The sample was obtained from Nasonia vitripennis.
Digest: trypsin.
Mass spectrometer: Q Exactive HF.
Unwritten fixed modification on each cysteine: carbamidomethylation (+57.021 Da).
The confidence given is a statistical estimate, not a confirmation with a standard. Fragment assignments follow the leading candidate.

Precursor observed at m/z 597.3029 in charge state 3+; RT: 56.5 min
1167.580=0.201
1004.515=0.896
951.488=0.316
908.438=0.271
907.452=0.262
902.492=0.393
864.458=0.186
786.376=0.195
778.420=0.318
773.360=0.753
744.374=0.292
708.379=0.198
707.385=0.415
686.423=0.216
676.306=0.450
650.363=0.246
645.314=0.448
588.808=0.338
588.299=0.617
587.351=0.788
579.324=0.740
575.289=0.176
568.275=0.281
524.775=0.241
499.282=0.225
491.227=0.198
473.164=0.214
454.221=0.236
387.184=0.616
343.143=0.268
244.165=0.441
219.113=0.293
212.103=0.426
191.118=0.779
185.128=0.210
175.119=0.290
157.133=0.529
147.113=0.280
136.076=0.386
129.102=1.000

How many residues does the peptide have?
The peptide is 16 residues long.

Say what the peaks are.
175.119	y1+
579.324	y5+
650.363	y6+
707.385	y7+
778.420	y8+
1004.515	y10+
1167.580	y11+
219.113	b2+
786.376	b6+
575.289	y11-H2O++
191.118	a2+
568.275	int FEKY
136.076	imm(Y)

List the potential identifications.
AFFEKYPEAGAGAIYR
ID confidence: 99%